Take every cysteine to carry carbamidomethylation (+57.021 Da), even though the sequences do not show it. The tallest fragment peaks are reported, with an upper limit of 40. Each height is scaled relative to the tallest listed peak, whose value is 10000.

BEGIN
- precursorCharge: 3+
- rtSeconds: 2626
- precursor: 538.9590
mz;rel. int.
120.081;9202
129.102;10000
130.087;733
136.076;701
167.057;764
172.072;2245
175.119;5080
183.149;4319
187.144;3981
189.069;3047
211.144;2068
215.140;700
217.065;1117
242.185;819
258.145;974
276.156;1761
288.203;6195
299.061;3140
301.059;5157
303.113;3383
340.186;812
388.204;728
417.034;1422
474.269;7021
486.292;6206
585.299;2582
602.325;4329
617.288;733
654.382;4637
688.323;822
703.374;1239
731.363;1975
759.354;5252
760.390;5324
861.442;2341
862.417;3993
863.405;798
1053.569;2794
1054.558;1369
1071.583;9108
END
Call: MGNLKPLTGTQGEIR
Match probability: 0.99
Precursor error: -0.5 ppm; Matched intensity: 53%; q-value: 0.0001; Precursor neutral mass: 1613.855 Da
Peak identities: 172.072: int. GN | 175.119: y1 | 183.149: int. PL-28 | 187.144: int. LT-28 | 189.069: b2 | 211.144: int. PL | 215.140: int. LT | 242.185: int. LK | 288.203: y2 | 303.113: b3 | 474.269: y4 | 585.299: y5-17 | 602.325: y5 | 703.374: y6 | 760.390: y7 | 861.442: y8 | 1053.569: y10-18 | 1054.558: y10-17 | 1071.583: y10

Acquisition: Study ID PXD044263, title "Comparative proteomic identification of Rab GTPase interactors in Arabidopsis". The sample was sourced from Arabidopsis thaliana. Experimental condition: strain: Col-0; material: roots; treatment: naphthyl acetic acid; dose: 5 µM; time: 3 days after treatment (17 days growth); medium: 0.3x Murashige and Skoog, 1% sucrose, liquid; extract: anti-GFP co-immunoprecipitation of crosslinked microsomes. The protein sample was treated with trypsin for digestion. The mass spectrometer was Q Exactive.